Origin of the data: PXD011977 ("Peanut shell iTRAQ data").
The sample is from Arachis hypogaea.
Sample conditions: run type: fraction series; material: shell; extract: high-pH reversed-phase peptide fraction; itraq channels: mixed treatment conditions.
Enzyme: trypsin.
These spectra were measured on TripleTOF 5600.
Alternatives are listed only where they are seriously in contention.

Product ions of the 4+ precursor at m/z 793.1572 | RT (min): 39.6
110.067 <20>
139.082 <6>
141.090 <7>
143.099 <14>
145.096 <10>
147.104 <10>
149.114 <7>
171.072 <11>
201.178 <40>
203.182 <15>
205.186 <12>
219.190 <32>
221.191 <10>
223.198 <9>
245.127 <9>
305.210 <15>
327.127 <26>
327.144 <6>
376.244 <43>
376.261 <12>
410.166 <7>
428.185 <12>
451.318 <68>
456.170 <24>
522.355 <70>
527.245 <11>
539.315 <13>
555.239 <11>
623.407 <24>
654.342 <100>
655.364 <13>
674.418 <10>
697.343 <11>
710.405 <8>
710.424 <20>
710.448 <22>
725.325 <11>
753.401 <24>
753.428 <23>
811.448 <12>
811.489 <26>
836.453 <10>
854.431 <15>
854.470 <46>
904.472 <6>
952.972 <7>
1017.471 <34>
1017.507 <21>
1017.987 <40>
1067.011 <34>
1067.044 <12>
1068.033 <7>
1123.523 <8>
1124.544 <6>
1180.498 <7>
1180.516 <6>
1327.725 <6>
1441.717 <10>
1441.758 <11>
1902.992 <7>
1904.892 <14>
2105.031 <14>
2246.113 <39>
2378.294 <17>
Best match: [+304.2054]-AYDVTPFLDDHPGGDEVLLTSTAK[+304.2054], confident, 99%
Modified residues: an iTRAQ 8-plex tag on the N-terminus and an iTRAQ 8-plex tag on K24
Mass error: -14.0 ppm
Intensity explained: 53%
Bond coverage: 15 of 23
Protein match: Cytochrome b5 heme-binding domain-containing protein (Ahy_A02g009698, A0A445EHT4)
Protein positions: 28-51
Neutral mass: 3168.600 Da
Residues whose order the peaks leave open: P6-D10, H11-D15
Ions assigned: internal PF 245.127 | b1 376.244 | y1 451.318 | internal PGGDE 456.170 | y2 522.355 | b2 539.315 | internal PGGDEV 555.239 | y3 623.407 | b3 654.342 | y11-H2O++ 710.405 | y4 710.424 | internal PFLDDH 725.325 | b4 753.401 | y5 811.489 | b5-H2O 836.453 | b5 854.470 | b16++ 1017.471 | b17++ 1067.011 | b10 1441.717 | b15 1904.892 | b18 2246.113